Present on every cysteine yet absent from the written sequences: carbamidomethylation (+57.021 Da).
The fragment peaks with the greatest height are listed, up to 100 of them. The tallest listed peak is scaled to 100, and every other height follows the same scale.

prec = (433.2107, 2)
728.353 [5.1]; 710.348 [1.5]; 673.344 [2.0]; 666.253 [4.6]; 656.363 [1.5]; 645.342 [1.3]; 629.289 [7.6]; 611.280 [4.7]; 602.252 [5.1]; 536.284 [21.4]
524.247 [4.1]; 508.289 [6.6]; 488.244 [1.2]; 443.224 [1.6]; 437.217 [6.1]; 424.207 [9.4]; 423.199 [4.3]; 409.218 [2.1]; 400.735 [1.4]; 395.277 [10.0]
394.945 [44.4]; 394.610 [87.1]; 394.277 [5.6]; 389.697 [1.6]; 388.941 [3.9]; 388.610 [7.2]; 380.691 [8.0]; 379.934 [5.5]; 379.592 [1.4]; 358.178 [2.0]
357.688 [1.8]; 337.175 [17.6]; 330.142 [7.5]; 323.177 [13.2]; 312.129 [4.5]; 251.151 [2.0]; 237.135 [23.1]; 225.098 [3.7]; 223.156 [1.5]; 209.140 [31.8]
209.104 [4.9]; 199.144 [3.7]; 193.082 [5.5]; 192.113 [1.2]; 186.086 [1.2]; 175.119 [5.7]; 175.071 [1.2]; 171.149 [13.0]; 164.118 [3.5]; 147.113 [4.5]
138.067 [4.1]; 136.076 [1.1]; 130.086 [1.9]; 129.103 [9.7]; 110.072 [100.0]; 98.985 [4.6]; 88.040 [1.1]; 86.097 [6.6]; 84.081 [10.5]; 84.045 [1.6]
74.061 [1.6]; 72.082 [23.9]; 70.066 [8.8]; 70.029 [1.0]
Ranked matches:
1. HVGELHSS (99%)
Elemental formula: C36H56N12O13
Monoisotopic mass: 864.4090 Da
Mass error: -2.5 ppm
Intensity explained: 52%
Cleavages seen: 6 of 7
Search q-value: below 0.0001
From protein: Bacterioferritin (bfr, A0A3G8M880)
Location: 153-160
Order not shown by the fragments: G3-E4
Matched peaks:
193.082	y2
330.142	y3
443.224	y4
629.289	y6
728.353	y7
237.135	b2
423.199	b4
536.284	b5
673.344	b6
337.175	b6^2
380.691	b7^2
88.040	y1-H2O
175.071	y2-H2O
312.129	y3-H2O
611.280	y6-H2O
710.348	y7-H2O
209.140	a2
508.289	a5
424.207	parent-H2O^2
223.156	int(LH-CO)
225.098	int(HS)
251.151	int(LH)
437.217	int(GELH)
72.082	V immonium
84.045	E-H2O immonium
86.097	L/I immonium
110.072	H immonium

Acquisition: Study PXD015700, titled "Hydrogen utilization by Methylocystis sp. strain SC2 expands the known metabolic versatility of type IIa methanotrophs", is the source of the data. The sample analysed here came from Methylocystis hydrogenophila. Sample conditions: strain: SC2; material: cells. Enzyme: trypsin. These spectra were measured on Q Exactive.